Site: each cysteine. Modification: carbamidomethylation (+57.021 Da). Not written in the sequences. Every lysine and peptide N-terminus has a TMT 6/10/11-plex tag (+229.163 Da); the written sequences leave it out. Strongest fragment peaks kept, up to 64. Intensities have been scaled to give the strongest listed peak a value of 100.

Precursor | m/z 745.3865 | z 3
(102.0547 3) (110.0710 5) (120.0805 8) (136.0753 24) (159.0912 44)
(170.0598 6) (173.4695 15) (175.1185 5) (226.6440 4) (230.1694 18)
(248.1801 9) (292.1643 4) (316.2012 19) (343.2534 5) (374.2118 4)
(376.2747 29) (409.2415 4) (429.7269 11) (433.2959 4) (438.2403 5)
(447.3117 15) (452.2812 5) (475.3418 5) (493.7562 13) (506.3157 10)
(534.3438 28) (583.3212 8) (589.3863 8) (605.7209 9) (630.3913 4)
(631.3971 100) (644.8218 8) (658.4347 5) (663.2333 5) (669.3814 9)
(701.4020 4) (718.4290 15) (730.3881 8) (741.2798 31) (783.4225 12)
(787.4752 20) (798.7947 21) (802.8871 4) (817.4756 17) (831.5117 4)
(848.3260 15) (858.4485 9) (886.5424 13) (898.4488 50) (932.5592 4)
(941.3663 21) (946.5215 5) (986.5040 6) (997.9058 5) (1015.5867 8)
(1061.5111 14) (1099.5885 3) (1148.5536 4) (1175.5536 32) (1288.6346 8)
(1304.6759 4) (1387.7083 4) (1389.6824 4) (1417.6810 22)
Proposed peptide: LYYNDYNLEWPSAK
Assignment confidence: 0.99
PTMs: only the fixed ones | Molecular formula: C100[13C]8H154N20[15N]2O29 | Share of listed intensity explained: 57% | Protein: Beta-xylanase (CTHT_0039870, G0S8P5) | Position in protein: 204-217
Fragment assignments:
(102.0547 3) [immonium E] (110.0710 5) [unassigned] (120.0805 8) [unassigned] (136.0753 24) [immonium Y] (159.0912 44) [immonium W]
(170.0598 6) [unassigned] (173.4695 15) [unassigned] (175.1185 5) [unassigned] (226.6440 4) [unassigned] (230.1694 18) [cleaved tag]
(248.1801 9) [unassigned] (292.1643 4) [unassigned] (316.2012 19) [y(4)^2+] (343.2534 5) [b(1)] (374.2118 4) [unassigned]
(376.2747 29) [y(1)] (409.2415 4) [y(5)^2+] (429.7269 11) [unassigned] (433.2959 4) [unassigned] (438.2403 5) [unassigned]
(447.3117 15) [y(2)] (452.2812 5) [unassigned] (475.3418 5) [unassigned] (493.7562 13) [unassigned] (506.3157 10) [b(2)]
(534.3438 28) [y(3)] (583.3212 8) [unassigned] (589.3863 8) [unassigned] (605.7209 9) [unassigned] (630.3913 4) [unassigned]
(631.3971 100) [y(4)] (644.8218 8) [unassigned] (658.4347 5) [unassigned] (663.2333 5) [unassigned] (669.3814 9) [b(3)]
(701.4020 4) [unassigned] (718.4290 15) [unassigned] (730.3881 8) [unassigned] (741.2798 31) [unassigned] (783.4225 12) [b(4)]
(787.4752 20) [unassigned] (798.7947 21) [unassigned] (802.8871 4) [unassigned] (817.4756 17) [y(5)] (831.5117 4) [unassigned]
(848.3260 15) [unassigned] (858.4485 9) [unassigned] (886.5424 13) [unassigned] (898.4488 50) [b(5)] (932.5592 4) [unassigned]
(941.3663 21) [unassigned] (946.5215 5) [y(6)] (986.5040 6) [unassigned] (997.9058 5) [unassigned] (1015.5867 8) [unassigned]
(1061.5111 14) [b(6)] (1099.5885 3) [unassigned] (1148.5536 4) [unassigned] (1175.5536 32) [b(7)] (1288.6346 8) [b(8)]
(1304.6759 4) [unassigned] (1387.7083 4) [unassigned] (1389.6824 4) [a(9)] (1417.6810 22) [b(9)]
Probably co-isolated: TITLEVESSDTIENVK/3 at m/z 746.08, with y(2) 475.3418, y(3) 589.3863, b(4) 658.4347, y(4) 718.4290, b(5) 787.4752, y(5) 831.5117, b(6) 886.5424, y(6) 932.5592, b(7) 1015.5867, b(10) 1304.6759

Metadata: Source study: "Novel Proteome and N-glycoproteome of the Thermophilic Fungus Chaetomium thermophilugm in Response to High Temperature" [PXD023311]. Sample species: Thermochaetoides thermophila. Cleavage enzyme: trypsin. Fragment spectra were generated by HCD and measured on Q Exactive Plus.